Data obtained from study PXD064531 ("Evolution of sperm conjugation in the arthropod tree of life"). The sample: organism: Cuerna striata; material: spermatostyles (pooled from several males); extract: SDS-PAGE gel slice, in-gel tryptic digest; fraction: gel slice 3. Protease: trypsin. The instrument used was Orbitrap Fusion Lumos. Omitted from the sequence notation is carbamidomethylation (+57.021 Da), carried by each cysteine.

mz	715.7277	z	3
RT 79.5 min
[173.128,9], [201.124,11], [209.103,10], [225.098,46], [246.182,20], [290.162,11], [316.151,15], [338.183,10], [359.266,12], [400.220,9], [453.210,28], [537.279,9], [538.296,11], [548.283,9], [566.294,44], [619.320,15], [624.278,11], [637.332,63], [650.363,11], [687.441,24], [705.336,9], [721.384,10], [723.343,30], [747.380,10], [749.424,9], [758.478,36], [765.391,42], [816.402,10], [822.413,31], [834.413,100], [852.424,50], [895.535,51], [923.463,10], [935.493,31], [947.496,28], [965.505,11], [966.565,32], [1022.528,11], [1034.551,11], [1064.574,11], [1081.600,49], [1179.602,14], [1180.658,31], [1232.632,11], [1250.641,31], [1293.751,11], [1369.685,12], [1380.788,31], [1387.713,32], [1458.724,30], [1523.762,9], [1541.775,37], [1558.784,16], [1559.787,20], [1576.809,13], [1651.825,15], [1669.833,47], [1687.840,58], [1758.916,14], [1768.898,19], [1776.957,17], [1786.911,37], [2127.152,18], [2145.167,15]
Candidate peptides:
1. HSIDLAQSIVDAHATQVLVK, 99%
Mods: none
Monoisotopic mass: 2144.1590 Da
Precursor error: +1.1 ppm
Share of listed intensity explained: 74%
Bond coverage: 17 of 19
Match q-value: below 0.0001
Observed mass: 2144.161 Da
Stretches of unproven order: H1-S2, V19-K20
Fragment assignments:
173.13 int(SI-CO)
201.12 int(SI)
209.10 int(AH)
225.10 b2
246.18 y2
316.15 int(SID)
338.18 b3
359.27 y3
400.22 int(LAQS)
453.21 b4
538.30 a5
548.28 b5-H2O
566.29 b5
619.32 b6-H2O
637.33 b6
687.44 y6
747.38 b7-H2O
758.48 y7
765.39 b7
834.41 b8-H2O
852.42 b8
895.54 y8
947.50 b9-H2O
965.51 b9
1064.57 b10
1081.60 y10
1179.60 b11
1232.63 b12-H2O
1250.64 b12
1293.75 y12
1369.69 b13-H2O
1380.79 y13
1458.72 b14
1541.78 b15-H2O
1559.79 b15
1669.83 b16-H2O
1687.84 b16
1758.92 a17
1768.90 b17-H2O
1786.91 b17
2145.17 p